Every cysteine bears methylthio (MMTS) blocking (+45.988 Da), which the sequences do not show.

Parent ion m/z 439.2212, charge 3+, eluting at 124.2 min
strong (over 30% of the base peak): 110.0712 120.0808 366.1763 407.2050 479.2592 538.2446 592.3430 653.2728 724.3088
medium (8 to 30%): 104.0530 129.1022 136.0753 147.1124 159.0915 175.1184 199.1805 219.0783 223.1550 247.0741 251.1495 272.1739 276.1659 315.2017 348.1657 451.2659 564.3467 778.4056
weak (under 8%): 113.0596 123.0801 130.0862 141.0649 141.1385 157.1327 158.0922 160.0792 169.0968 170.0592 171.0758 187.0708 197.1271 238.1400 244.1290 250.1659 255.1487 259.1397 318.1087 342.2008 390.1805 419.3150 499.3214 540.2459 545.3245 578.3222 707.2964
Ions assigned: 104.0530 M immonium; 110.0712 H immonium; 158.0922 y1-NH3; 175.1184 y1; 187.0708 AD internal; 219.0783 DM-CO internal; 223.1550 a2; 247.0741 DM internal; 251.1495 b2; 259.1397 y2-NH3; 276.1659 y2; 318.1087 ADM internal; 342.2008 LDL internal; 348.1657 b3-H2O; 366.1763 b3; 390.1805 y3-NH3; 407.2050 y3; 451.2659 a4; 479.2592 b4; 538.2446 y4; 564.3467 a5; 592.3430 b5; 653.2728 y5; 724.3088 y6; 778.4056 b7
Proposed sequence: HLDLIADMMTR - almost certain, 99%
Mass error: -0.5 ppm
Share of listed intensity explained: 77%
From protein: DNA-directed RNA polymerase I subunit RPA190 (RPA190, P10964)
Location: 1581-1591
Species: Saccharomyces cerevisiae

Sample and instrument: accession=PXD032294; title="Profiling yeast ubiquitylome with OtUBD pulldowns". The biological source of the sample is Saccharomyces cerevisiae. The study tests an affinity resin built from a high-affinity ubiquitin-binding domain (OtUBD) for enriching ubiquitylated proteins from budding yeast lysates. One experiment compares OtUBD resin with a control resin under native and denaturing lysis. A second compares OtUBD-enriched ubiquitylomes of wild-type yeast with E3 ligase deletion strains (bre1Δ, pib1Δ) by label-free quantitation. Recorded for this sample: material: whole cell lysate, affinity pulldown eluate; medium: YPD; time: mid-exponential phase. Proteins were cut into peptides with trypsin. Instrument: Q Exactive.